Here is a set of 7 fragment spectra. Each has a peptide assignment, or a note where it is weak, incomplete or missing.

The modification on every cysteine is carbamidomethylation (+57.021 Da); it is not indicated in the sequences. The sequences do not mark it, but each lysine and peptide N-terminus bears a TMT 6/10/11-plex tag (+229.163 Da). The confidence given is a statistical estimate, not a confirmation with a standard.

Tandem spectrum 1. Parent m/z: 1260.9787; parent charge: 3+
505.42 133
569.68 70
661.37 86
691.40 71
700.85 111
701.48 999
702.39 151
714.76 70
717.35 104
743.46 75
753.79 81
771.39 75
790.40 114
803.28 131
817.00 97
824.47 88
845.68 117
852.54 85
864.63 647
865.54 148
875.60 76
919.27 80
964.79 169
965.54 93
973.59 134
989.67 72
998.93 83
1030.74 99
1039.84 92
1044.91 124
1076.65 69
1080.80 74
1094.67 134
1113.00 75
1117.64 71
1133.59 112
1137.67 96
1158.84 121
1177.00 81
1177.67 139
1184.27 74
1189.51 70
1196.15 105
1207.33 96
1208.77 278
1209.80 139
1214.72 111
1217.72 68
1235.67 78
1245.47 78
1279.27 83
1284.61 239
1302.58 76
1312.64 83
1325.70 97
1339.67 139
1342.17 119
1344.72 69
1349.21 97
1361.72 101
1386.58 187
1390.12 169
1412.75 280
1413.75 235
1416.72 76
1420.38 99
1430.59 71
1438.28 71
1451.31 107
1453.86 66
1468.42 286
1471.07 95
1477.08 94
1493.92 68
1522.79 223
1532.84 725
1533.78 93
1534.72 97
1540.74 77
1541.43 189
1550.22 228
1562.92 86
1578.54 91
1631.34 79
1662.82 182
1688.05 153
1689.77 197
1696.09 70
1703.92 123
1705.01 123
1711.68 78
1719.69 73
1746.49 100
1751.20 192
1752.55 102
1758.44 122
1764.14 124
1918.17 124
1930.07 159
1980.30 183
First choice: no peptide assigned

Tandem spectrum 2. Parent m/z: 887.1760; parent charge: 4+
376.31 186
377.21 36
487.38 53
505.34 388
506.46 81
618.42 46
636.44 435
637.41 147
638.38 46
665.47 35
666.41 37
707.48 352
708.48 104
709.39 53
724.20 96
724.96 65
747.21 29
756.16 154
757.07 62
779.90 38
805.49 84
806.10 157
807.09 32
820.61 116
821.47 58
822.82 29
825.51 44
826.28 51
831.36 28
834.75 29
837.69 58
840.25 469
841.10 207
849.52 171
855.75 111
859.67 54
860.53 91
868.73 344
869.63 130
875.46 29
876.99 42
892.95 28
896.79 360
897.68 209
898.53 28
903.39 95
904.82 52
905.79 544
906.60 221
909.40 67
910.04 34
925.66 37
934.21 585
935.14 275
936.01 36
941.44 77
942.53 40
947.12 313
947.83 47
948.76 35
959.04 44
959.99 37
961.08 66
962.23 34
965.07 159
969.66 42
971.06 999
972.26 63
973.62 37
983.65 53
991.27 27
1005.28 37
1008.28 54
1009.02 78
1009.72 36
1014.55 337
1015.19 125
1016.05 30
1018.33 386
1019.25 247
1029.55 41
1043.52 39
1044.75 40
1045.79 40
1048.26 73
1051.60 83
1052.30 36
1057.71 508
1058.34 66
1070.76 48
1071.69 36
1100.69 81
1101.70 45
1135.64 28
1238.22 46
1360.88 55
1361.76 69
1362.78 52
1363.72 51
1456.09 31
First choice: N(+0.98)SMHVDM(+15.99)ADEAYSIGPAPSQQSYLAMEK
Assignment confidence: less likely
Alternative assignments: N(+0.98)SM(+15.99)HVDMADEAYSIGPAPSQQSYLAMEK (less likely); NSMHVDM(+15.99)ADEAYSIGPAPSQQSYLAMEK selected as M+1 (less likely); N(+0.98)SMH(+15.99)VDMADEAYSIGPAPSQQSYLAMEK (less likely)
Peak assignments (top candidate): {"376.31": "y1+", "505.34": "y2+", "636.44": "y3+", "707.48": "y4+", "820.61": "y5+", "983.65": "y6+", "1070.76": "y7+", "756.16": "y11++", "840.25": "y13++", "868.73": "y14++", "806.10": "b12++", "849.52": "b13++", "905.79": "b14++", "934.21": "b15++", "1018.33": "b17++", "487.38": "y2-H2O+", "618.42": "y3-H2O+", "1043.52": "b7-H2O+", "377.21": "y1+ M+1", "506.46": "y2+ M+1", "637.41": "y3+ M+1", "708.48": "y4+ M+1", "821.47": "y5+ M+1", "1071.69": "y7+ M+1"}

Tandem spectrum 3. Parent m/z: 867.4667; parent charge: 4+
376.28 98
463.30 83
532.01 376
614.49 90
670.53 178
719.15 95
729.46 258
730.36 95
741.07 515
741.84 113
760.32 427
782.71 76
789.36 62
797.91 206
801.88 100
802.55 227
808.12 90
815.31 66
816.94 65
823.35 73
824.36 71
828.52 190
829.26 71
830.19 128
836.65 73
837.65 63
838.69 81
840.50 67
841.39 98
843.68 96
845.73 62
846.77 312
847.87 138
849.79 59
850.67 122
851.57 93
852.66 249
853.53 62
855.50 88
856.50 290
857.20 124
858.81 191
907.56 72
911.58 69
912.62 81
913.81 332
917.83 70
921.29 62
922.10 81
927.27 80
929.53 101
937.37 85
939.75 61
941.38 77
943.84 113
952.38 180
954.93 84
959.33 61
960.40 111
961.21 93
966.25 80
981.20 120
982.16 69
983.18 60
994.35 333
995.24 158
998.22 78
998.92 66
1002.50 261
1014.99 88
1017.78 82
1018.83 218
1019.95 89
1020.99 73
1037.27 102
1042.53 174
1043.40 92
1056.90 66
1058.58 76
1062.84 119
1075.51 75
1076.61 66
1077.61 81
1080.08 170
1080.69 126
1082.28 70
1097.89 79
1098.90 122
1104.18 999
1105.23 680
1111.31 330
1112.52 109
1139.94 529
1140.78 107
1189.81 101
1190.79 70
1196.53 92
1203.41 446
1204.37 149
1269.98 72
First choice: LAAEDVTFIGPDTHAIQAMGDKIESK with a sodium ion in place of a proton (+21.982 Da); the site is not settled
Assignment confidence: highly likely
Peak assignments: {"376.28": "y1+", "463.30": "y2+", "532.01": "y5++", "719.15": "y9++", "943.84": "y13++", "994.35": "y14++", "1111.31": "y16++", "1139.94": "y17++", "760.32": "y17+++", "1196.53": "y18++", "846.77": "y19+++", "913.81": "y21+++", "614.49": "b4+", "729.46": "b5+", "828.52": "b6+", "929.53": "b7+", "1189.81": "b9+", "1203.41": "b21++", "911.58": "b7-H2O+", "1058.58": "b8-H2O+", "741.07": "y16+++ or b12++", "1042.53": "y25+++ or b18-H2O++", "1062.84": "y5+ or y15++", "730.36": "b5+ M+1", "1190.79": "b9+ M+1"}

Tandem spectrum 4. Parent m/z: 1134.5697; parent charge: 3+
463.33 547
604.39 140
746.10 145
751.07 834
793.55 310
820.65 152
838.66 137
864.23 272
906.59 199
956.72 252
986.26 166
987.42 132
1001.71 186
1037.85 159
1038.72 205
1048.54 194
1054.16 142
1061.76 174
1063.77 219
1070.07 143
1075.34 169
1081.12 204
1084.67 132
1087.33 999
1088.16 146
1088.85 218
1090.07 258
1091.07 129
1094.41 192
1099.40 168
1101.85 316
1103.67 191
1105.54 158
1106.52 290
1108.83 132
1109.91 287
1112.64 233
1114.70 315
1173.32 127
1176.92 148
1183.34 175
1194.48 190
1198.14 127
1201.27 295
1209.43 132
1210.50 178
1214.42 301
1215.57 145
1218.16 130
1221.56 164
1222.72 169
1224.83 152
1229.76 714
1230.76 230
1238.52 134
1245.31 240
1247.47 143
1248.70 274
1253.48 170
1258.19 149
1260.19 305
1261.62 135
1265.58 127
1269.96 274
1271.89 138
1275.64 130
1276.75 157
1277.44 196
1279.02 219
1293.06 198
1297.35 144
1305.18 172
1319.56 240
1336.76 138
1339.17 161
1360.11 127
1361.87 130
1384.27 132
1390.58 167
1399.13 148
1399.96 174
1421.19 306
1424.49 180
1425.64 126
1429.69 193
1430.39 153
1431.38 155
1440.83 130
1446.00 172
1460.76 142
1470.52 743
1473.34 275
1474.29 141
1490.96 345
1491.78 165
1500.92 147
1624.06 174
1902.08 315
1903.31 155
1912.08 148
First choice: NIFSFYLN(+0.98)RDPEGQPGGELMLGGTDSK
Assignment confidence: almost certain
Peak assignments: {"463.33": "y2+", "793.55": "y6+", "906.59": "y7+", "1336.76": "y11+", "1490.96": "y13+", "746.10": "y13++", "1902.08": "y17+", "1087.33": "y19++", "1201.27": "y21++", "1399.96": "y24++", "1473.34": "y25++", "604.39": "b3+", "1001.71": "b6+", "1114.70": "b7+", "1229.76": "b8+", "1500.92": "b10+", "751.07": "b10++", "864.23": "b12++", "1912.08": "b14+", "956.72": "b14++", "1183.34": "b19++", "1248.70": "b20++", "1305.18": "b21++", "1470.52": "b25++", "838.66": "y15++ or b5+", "1230.76": "b8+ M+1", "1491.78": "y13+ M+1"}

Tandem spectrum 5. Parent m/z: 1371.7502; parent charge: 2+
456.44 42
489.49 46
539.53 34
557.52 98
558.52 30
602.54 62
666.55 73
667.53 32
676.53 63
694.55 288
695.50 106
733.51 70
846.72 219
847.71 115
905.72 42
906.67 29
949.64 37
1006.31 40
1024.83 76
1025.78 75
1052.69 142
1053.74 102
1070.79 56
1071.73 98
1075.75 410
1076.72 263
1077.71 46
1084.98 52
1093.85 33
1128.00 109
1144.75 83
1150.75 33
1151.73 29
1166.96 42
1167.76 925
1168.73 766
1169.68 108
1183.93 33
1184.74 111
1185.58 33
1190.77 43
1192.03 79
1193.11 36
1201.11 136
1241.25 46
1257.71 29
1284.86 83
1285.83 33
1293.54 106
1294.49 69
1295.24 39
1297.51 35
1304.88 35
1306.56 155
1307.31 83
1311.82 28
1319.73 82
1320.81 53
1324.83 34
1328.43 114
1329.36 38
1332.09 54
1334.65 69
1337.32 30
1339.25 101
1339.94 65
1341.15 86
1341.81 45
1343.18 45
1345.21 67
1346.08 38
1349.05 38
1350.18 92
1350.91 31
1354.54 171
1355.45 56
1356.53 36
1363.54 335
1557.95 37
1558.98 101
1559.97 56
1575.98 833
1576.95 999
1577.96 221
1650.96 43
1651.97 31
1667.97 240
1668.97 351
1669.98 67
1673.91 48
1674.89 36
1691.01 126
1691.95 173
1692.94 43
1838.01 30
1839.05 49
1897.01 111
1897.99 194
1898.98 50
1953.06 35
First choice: IITHPNFN(+0.98)GNTLDNDIMLIK
Assignment confidence: almost certain
Peak assignments: {"489.49": "y2+", "602.54": "y3+", "733.51": "y4+", "846.72": "y5+", "1075.75": "y7+", "1190.77": "y8+", "1575.98": "y12+", "1691.01": "y13+", "1838.01": "y14+", "1093.85": "y17++", "456.44": "b2+", "557.52": "b3+", "694.55": "b4+", "905.72": "b6+", "1052.69": "b7+", "1167.76": "b8+", "1667.97": "b13+", "1897.01": "b15+", "1557.95": "y12-H2O+", "1558.98": "y12-NH3+", "1673.91": "y13-NH3+", "539.53": "b3-H2O+", "676.53": "b4-H2O+", "1150.75": "b8-NH3+", "1650.96": "b13-NH3+", "666.55": "a4+", "558.52": "b3+ M+1", "695.50": "b4+ M+1", "847.71": "y5+ M+1", "906.67": "b6+ M+1", "1053.74": "b7+ M+1", "1076.72": "y7+ M+1", "1151.73": "b8-NH3+ M+1", "1168.73": "b8+ M+1", "1559.97": "y12-NH3+ M+1", "1576.95": "y12+ M+1", "1651.97": "b13-NH3+ M+1", "1674.89": "y13-NH3+ M+1"}

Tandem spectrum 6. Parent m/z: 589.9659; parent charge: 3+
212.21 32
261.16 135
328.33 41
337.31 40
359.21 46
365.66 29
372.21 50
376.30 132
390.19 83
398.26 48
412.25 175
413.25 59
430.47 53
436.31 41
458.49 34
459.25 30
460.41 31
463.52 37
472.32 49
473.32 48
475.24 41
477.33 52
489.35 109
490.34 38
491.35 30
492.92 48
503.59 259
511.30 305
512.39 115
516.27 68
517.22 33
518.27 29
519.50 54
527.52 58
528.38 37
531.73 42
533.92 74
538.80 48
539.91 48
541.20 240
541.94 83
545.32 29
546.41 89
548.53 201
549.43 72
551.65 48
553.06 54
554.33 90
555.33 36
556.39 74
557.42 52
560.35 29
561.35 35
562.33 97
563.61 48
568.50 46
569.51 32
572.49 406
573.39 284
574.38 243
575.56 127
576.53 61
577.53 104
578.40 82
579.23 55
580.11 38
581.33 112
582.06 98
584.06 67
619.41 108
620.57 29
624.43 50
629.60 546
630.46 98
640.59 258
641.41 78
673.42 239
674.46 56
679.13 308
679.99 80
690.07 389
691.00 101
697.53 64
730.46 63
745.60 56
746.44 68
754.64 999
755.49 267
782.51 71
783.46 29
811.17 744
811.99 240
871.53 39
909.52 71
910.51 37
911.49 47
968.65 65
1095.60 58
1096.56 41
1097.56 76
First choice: AGDTVGEGDLLVELE plus a sodium ion in place of a proton (+21.982 Da), site not determined
Assignment confidence: about even
Peak assignments: {"261.16": "y2+", "412.25": "y3+", "511.30": "y4+", "624.43": "y5+", "909.52": "y8+", "1095.60": "y10+", "673.42": "b5+", "730.46": "b6+", "572.49": "b10++", "629.60": "b11++", "679.13": "b12++", "754.64": "b13++", "811.17": "b14++", "556.39": "b4-H2O+", "546.41": "a4+", "413.25": "y3+ M+1", "512.39": "y4+ M+1", "674.46": "b5+ M+1", "910.51": "y8+ M+1", "1096.56": "y10+ M+1"}

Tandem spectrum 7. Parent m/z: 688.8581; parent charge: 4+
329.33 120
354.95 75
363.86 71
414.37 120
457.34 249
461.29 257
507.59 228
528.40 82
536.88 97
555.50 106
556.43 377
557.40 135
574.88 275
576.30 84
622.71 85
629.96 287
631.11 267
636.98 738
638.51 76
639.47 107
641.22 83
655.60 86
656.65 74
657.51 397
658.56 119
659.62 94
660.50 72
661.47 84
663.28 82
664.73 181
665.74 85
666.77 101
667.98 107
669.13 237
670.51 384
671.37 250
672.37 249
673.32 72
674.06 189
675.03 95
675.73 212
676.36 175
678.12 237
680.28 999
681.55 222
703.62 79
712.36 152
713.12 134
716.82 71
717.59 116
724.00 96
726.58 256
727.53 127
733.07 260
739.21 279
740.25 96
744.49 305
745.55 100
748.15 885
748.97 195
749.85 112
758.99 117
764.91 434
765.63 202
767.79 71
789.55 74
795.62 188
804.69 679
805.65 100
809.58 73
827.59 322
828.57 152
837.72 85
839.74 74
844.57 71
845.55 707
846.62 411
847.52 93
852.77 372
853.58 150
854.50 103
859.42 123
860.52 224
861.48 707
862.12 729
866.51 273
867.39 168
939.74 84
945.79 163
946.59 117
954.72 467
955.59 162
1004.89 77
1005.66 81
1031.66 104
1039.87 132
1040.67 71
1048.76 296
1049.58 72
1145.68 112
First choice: LNVTSTWNLASPLLSVNVDGTQR plus a calcium ion in place of two protons (+37.947 Da), site not determined
Assignment confidence: highly likely
Peak assignments: {"461.29": "y4+", "669.13": "y12++", "712.36": "y13++", "748.15": "y14++", "804.69": "y15++", "861.48": "y16++", "954.72": "y17++", "1048.76": "y19++", "457.34": "b2+", "556.43": "b3+", "657.51": "b4+", "744.49": "b5+", "845.55": "b6+", "1031.66": "b7+", "1145.68": "b8+", "703.62": "y13-H2O++", "639.47": "b4-H2O+", "528.40": "a3+", "557.40": "b3+ M+1", "658.56": "b4+ M+1", "745.55": "b5+ M+1", "846.62": "b6+ M+1"}

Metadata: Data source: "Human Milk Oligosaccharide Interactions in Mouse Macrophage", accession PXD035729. Organism of origin: Mus musculus. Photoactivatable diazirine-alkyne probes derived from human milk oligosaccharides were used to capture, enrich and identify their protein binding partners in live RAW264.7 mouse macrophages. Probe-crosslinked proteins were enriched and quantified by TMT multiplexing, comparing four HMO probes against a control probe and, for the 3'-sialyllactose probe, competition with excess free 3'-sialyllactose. Experimental condition: strain: RAW 264.7; material: macrophage cells; extract: streptavidin enrichment of probe-crosslinked proteins. Proteins were subjected to digestion with trypsin. Acquired with CID fragmentation. Fragments were measured at unit resolution, so match them within 0.5 m/z.